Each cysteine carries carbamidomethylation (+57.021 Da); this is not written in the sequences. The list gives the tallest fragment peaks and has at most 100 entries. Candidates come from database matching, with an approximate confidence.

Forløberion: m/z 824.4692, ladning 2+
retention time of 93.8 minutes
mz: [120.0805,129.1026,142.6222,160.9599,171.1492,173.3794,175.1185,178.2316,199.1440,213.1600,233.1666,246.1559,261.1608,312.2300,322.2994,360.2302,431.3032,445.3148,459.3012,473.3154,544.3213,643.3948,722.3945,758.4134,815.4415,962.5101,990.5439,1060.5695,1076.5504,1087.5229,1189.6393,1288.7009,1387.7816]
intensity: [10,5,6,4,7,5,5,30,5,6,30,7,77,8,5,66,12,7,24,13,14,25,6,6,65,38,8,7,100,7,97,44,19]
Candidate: FLVVLNFGDVGQLAR
Est. probability: 99%
Modifications: none
Calculated monoisotopic mass: 1646.9144 Da
Precursor mass error: +5.7 ppm
Explained intensity: 87%
Cleavages seen: 11 of 14
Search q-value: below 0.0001
Stretches of unproven order: F1-L2, G11-L13
Peak assignments: 120.0805 -> immonium F | 171.1492 -> internal VV-CO | 175.1185 -> y1 | 199.1440 -> internal VV | 213.1600 -> internal LV | 233.1666 -> a2 | 246.1559 -> y2 | 261.1608 -> b2 | 312.2300 -> internal LVV | 360.2302 -> b3 | 431.3032 -> a4 | 459.3012 -> b4 | 544.3213 -> y5 | 643.3948 -> y6 | 758.4134 -> y7 | 815.4415 -> y8 | 962.5101 -> y9 | 1076.5504 -> y10 | 1189.6393 -> y11 | 1288.7009 -> y12 | 1387.7816 -> y13

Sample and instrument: The protease here was trypsin. MS/MS on Orbitrap Fusion Lumos, fragmentation by HCD.